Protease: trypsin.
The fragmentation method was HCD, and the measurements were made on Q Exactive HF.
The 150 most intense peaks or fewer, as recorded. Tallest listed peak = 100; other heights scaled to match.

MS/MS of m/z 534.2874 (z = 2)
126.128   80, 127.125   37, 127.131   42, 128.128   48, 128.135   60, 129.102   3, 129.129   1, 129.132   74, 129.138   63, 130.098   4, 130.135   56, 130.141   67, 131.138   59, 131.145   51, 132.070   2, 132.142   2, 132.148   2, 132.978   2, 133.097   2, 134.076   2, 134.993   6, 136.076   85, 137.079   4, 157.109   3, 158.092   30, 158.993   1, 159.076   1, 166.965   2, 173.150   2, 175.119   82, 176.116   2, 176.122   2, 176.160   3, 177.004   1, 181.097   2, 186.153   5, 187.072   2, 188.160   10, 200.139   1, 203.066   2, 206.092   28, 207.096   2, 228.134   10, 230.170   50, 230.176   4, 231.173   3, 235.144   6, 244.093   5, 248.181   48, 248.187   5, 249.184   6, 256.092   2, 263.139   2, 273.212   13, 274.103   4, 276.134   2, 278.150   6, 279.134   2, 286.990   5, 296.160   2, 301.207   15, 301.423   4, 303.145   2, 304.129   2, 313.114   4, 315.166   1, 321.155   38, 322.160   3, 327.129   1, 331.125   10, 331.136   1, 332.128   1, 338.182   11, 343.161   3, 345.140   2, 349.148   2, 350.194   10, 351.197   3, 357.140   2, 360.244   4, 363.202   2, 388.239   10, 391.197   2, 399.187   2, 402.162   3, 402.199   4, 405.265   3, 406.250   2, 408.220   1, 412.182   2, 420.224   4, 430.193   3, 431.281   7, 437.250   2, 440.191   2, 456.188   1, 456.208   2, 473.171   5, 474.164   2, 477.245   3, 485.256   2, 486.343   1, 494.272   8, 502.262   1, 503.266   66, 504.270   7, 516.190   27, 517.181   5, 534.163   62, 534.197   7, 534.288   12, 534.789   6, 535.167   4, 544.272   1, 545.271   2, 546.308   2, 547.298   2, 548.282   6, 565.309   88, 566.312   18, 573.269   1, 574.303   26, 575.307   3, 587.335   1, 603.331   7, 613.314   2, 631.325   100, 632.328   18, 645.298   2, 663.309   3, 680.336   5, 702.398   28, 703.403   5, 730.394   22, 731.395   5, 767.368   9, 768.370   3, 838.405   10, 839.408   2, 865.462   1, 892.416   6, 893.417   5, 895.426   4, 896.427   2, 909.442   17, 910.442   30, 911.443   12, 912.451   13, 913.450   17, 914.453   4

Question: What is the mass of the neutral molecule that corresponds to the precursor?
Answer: Take the m/z, subtract 1.00728, multiply what remains by 2, and you get 1066.560 Da.

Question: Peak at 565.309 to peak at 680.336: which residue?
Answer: The separation is 115.027, consistent with aspartate (D) at residue mass 115.027.

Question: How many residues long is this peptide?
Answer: It has 8 residues.

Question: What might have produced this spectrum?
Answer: (+229.16)-ASDAGVYR
Chance of being right: 0.99

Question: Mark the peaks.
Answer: reporter ion at 126.128, reporter ion at 127.125, reporter ion at 127.131, reporter ion at 128.128, reporter ion at 128.135, reporter ion at 129.129, reporter ion at 129.132, reporter ion at 129.138, reporter ion at 130.135, reporter ion at 130.141, reporter ion at 131.138, reporter ion at 131.145, reporter ion iso1 at 132.142, reporter ion iso1 at 132.148, imm Y at 136.076, imm Y iso1 at 137.079, y1-H2O at 157.109, y1-NH3 at 158.092, int. DA-CO at 159.076, y1 at 175.119, y1 iso1 at 176.122, int. DA at 187.072, int. SD at 203.066, int. AGV at 228.134, tag ion at 230.170, tag ion iso1 at 231.173, int. VY-CO at 235.144, int. DAG at 244.093, int. SDA-H2O at 256.092, int. VY at 263.139, a1 at 273.212, int. SDA at 274.103, b1 at 301.207, y2-NH3 at 321.155, y2-NH3 iso1 at 322.160, int. SDAG at 331.125, int. SDAG iso1 at 332.128, y2 at 338.182, int. DAGV at 343.161, a2 at 360.244, b2 at 388.239, int. AGVY at 391.197, y3-NH3 at 420.224, y3 at 437.250, y4-NH3 at 477.245, b3-H2O at 485.256, y4 at 494.272, b3 at 503.266, b3 iso1 at 504.270, p++ at 534.288, p++ iso1 at 534.789, a4 at 546.308, y5-NH3 at 548.282, y5 at 565.309, y5 iso1 at 566.312, b4 at 574.303, b4 iso1 at 575.307, a5 at 603.331, b5-H2O at 613.314, b5 at 631.325, b5 iso1 at 632.328, y6-NH3 at 663.309, y6 at 680.336, a6 at 702.398, a6 iso1 at 703.403, b6 at 730.394, b6 iso1 at 731.395, y7 at 767.368, y7 iso1 at 768.370

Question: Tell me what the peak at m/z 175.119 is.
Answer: The ion observed at m/z 175.119 is y1. It represents the last residue (R), charge 1+.

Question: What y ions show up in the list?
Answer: y1, y2, y3, y4, y5, y6 and y7.

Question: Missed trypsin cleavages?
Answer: No site was missed.